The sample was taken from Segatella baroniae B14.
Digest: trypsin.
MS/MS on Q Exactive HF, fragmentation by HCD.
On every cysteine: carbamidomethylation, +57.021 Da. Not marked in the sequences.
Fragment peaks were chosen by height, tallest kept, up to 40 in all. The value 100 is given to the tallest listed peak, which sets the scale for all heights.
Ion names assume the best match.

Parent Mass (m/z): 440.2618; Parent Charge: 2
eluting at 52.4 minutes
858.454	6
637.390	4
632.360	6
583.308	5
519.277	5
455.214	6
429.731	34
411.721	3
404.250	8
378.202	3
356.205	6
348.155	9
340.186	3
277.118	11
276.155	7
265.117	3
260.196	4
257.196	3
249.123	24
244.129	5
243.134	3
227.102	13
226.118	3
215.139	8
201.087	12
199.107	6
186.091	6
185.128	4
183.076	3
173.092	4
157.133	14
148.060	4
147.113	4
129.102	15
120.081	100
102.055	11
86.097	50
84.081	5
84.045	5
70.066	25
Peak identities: y1 +K 147.113, y2 +I 260.196, y5 +TYI 637.390, b2 +LE 243.134, y1-H2O 129.102, a2 215.139, imm. E-H2O 84.045, imm. K-NH3 84.081, imm. L/I 86.097, imm. E 102.055
Top hit: LETYIIK (0.95)
Precursor mass error: -2.6 ppm | Matched intensity: 24% | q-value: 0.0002 | Observed mass: 878.509 Da | Order not shown by the fragments: L1-E2, T3-I5
Likely also present: FEALPEIDKKE [z=3] - y1 148.060, y2 276.155, b2 277.118, b3 348.155, y3 404.250, y4 519.277, y5 632.360, y7 858.454